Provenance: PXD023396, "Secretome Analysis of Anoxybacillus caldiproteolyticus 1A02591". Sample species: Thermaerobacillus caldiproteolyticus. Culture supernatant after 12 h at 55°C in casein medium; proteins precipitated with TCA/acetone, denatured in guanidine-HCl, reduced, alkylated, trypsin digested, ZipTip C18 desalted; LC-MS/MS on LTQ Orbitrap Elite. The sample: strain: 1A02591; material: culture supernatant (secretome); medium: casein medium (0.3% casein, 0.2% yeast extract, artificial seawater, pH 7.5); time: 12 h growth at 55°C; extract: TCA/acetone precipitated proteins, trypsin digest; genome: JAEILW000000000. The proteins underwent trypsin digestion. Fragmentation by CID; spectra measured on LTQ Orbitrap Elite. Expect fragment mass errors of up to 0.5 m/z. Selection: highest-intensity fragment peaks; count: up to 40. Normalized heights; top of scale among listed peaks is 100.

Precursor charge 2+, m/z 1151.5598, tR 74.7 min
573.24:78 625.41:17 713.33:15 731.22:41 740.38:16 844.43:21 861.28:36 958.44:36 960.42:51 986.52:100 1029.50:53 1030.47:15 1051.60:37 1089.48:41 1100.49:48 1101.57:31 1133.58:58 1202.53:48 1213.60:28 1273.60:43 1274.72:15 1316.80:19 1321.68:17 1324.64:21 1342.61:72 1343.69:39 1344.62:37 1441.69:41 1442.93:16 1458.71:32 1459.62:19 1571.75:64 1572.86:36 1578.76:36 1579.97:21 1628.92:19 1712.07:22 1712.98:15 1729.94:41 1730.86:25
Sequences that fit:
* TVTSDGYHVELAANIGTPDDVK [99%]
Theoretical neutral mass: 2301.1125 Da
Explained intensity: 76%
Source protein: Phosphoenolpyruvate-protein phosphotransferase (HNR31_000980, A0A7W0BY37)
Organism: Thermaerobacillus caldiproteolyticus
Observed mass: 2301.105 Da
Stretches of unproven order: T1-V2, T3-Y7, P18-K22
Assigned peaks: 573.24 y5 | 713.33 y7-H2O | 731.22 y7 | 844.43 y8 | 861.28 b8 | 958.44 y9 | 960.42 b9 | 1029.50 y10 | 1030.47 y10 iso1 | 1051.60 y20^2+ | 1089.48 b10 | 1100.49 y11 | 1101.57 y11 iso1 | 1202.53 b11 | 1213.60 y12 | 1273.60 b12 | 1274.72 b12 iso1 | 1324.64 y13-H2O | 1342.61 y13 | 1343.69 y13 iso1 | 1441.69 y14 | 1458.71 b14 | 1459.62 b14 iso1 | 1571.75 b15 | 1572.86 b15 iso1 | 1578.76 y15 | 1628.92 b16 | 1729.94 b17 | 1730.86 b17 iso1